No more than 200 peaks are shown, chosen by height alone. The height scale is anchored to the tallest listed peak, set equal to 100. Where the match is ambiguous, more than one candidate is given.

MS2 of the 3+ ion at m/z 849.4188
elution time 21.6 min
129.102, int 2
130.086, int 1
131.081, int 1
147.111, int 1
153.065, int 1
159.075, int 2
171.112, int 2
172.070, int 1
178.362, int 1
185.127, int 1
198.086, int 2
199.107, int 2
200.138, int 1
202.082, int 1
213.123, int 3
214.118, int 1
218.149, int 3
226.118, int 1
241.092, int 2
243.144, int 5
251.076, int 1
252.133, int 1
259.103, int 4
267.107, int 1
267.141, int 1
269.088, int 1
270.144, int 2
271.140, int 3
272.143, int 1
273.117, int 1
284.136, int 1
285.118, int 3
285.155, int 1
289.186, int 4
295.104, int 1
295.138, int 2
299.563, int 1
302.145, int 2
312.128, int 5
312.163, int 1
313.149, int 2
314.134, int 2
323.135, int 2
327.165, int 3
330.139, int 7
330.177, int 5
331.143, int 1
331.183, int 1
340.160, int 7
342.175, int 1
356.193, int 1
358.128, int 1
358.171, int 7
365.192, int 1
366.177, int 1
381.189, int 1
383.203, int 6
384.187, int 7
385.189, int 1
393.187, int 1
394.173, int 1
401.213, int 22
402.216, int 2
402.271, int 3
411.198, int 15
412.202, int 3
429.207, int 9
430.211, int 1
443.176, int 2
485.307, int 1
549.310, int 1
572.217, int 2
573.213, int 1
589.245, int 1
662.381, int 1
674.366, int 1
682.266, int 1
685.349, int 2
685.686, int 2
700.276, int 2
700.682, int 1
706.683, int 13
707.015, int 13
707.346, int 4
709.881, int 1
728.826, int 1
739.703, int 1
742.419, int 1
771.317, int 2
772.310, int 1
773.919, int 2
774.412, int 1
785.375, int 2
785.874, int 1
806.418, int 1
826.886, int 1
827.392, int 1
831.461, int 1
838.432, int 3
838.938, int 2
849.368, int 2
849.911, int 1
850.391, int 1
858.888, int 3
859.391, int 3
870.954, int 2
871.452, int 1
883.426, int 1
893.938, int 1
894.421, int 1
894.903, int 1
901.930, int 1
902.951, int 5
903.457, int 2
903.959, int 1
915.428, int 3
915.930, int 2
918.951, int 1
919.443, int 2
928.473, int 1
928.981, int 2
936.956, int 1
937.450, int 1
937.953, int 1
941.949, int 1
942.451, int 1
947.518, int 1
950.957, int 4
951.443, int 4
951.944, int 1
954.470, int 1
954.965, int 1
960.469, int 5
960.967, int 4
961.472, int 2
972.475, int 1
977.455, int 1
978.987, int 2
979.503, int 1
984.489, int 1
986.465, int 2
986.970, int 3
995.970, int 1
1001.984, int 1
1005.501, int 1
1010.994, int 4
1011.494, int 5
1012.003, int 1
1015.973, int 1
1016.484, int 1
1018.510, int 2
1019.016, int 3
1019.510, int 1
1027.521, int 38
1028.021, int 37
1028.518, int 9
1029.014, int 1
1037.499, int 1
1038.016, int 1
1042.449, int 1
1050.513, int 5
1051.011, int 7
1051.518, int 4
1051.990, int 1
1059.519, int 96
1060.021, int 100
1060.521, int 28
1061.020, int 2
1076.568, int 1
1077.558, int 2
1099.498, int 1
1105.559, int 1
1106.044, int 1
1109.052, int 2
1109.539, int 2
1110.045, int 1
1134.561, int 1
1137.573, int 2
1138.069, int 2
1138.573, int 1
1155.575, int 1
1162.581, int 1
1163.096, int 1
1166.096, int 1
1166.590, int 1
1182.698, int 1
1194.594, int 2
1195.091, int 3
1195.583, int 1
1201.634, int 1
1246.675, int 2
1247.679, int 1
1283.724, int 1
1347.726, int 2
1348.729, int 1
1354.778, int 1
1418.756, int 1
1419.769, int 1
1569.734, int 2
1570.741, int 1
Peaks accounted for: y1 = 147.111; y2 = 218.149; y3 = 289.186; y4 = 402.271; y5 = 549.310; y6 = 662.381; y8 = 947.518; y9 = 1076.568; y11 = 1246.675; y12 = 1347.726; y12++ = 674.366; y13 = 1418.756; y13++ = 709.881; y14++ = 773.919; y15++ = 838.432; y16++ = 902.951; y17++ = 960.469; y18++ = 1010.994; y19++ = 1059.519; y20++ = 1109.052; y21++ = 1137.573; y22++ = 1166.096; y23++ = 1194.594; b2 = 159.075; b4 = 273.117; b5 = 330.139; b6 = 429.207; y1-H2O = 129.102; y1-NH3 = 130.086; y2-H2O = 200.138; y5-CH4SO = 485.307; y12-CH4SO = 1283.724; y16-CH4SO++ = 870.954; y16-H2O++ = 893.938; y17-CH4SO++ = 928.473; y18-CH4SO++ = 978.987; y18-H2O++ = 1001.984; y19-CH4SO++ = 1027.521; y19-H2O++ = 1050.513; y21-CH4SO++ = 1105.559; y23-CH4SO++ = 1162.581; b3-H2O = 198.086; b5-H2O = 312.128; b6-H2O = 411.198; a2 = 131.081; a5 = 302.145; a6 = 401.213; int GL = 171.112; int GGG = 172.070; int LA = 185.127; int PT = 199.107; int SGG = 202.082; int GGV = 214.118; int SGGG = 259.103; int GGGV = 271.140; int PTD = 314.134; int QATG = 358.171; int PTDE = 443.176; int PTDEE = 572.217; int PTDEEQ = 700.276; int GGGV 13C = 272.143; b5 13C = 331.143; a6 13C = 402.216; b6-H2O 13C = 412.202; b6 13C = 430.211; y15++ 13C = 838.938; y16-CH4SO++ 13C = 871.452; y16++ 13C = 903.457; y16++ 13C2 = 903.959; y17-CH4SO++ 13C = 928.981; y17++ 13C = 960.967; y17++ 13C2 = 961.472; y18++ 13C = 1011.494; y18++ 13C2 = 1012.003; y19-CH4SO++ 13C = 1028.021; y19-CH4SO++ 13C2 = 1028.518; y19-CH4SO++ 13C3 = 1029.014; y19-H2O++ 13C = 1051.011; y19-H2O++ 13C2 = 1051.518; y19++ 13C = 1060.021; y19++ 13C2 = 1060.521; y19++ 13C3 = 1061.020; y21++ 13C = 1138.069; y21++ 13C2 = 1138.573; y22++ 13C = 1166.590; y23++ 13C = 1195.091; y23++ 13C2 = 1195.583; y11 13C = 1247.679; y12 13C = 1348.729; y13 13C = 1419.769
Top candidate: ASGGGVPTDEEQATGLEREIM[+15.9949]LAAK (confidence 99%)
Mods: oxidation on M21
Chemical formula: C105H176N30O41S
Error: +0.6 ppm
Matched intensity: 73%
Cleavages seen: 21 of 24
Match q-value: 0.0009
Protein match: Cytochrome c oxidase subunit 5B, mitochondrial (COX5B, P10606)
Protein positions: 32-56
Measured neutral mass: 2545.235 Da
Peptide ends: one end was not made by the enzyme
Order not shown by the fragments: A1-S2, G15-L16, R18-E19

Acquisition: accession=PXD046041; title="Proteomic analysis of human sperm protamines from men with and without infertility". Sample species: Homo sapiens. The enzyme used for digestion was trypsin. Instrument of acquisition: Orbitrap Fusion Lumos.